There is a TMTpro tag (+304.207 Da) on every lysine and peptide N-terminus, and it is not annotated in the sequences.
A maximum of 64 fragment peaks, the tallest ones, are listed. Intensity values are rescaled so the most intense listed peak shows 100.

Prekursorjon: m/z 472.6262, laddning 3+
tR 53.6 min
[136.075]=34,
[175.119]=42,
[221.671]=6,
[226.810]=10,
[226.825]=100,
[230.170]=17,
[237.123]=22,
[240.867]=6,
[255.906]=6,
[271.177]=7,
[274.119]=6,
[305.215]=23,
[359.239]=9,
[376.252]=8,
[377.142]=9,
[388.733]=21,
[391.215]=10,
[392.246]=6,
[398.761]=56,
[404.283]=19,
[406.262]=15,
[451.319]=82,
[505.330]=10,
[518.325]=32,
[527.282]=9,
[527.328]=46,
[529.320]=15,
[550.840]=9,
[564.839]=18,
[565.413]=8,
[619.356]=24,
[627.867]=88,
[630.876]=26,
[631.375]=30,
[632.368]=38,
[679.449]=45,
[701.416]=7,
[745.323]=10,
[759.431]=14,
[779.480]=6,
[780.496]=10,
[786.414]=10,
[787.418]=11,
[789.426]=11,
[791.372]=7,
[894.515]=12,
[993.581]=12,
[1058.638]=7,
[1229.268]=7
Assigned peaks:
398.761 → y7++
527.328 → y5
175.119 → y1
305.215 → whole tag
388.733 → b4++
564.839 → b8++
406.262 → b1
529.320 → b7++
759.431 → b4-NH3
894.515 → y8-NH3
993.581 → y9-NH3
505.330 → b2
359.239 → y3
271.177 → y2-NH3
Putative peptide: TVDRLPAALR
How sure: 0.99
Error: -0.9 ppm
Species: Bdellovibrio bacteriovorus
Measured neutral mass: 1414.857 Da
Stretches of unproven order: P6-A7

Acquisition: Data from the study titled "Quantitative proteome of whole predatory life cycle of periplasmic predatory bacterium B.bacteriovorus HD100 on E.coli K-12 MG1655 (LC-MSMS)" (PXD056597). Organism(s): Bdellovibrio bacteriovorus HD100. Sample conditions: strain: HD100 and K-12 MG1655; material: cell pellet; genotype: wild type; medium: Ca/HEPES buffer. Digested with trypsin. Note that the instrument was Orbitrap Fusion Lumos.